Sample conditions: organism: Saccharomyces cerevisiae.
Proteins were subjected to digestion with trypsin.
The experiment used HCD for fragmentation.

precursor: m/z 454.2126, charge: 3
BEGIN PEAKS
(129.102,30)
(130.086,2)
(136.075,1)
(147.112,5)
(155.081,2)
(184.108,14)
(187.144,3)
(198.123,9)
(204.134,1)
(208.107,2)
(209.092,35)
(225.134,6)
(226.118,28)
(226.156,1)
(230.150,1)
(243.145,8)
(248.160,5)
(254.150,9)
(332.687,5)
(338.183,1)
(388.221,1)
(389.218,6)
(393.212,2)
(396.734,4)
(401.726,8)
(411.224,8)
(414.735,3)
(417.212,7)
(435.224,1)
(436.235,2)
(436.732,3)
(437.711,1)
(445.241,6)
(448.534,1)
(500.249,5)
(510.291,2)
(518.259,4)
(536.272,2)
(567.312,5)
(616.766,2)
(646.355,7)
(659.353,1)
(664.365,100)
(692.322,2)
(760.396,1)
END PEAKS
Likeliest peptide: KDQDDRDHFGK, probability 0.90
Modifications: none | Calculated mass: 1359.6167 Da | Backbone bonds with an ion: 4 of 10 | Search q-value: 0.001 | Observed mass: 1359.616 Da
Assigned peaks:
129.10 → y1-H2O
226.12 → b2-H2O
147.11 → y1
616.77 → y10 2+
130.09 → y1-NH3
437.71 → y7 2+
204.13 → y2
448.53 → parent-NH3 3+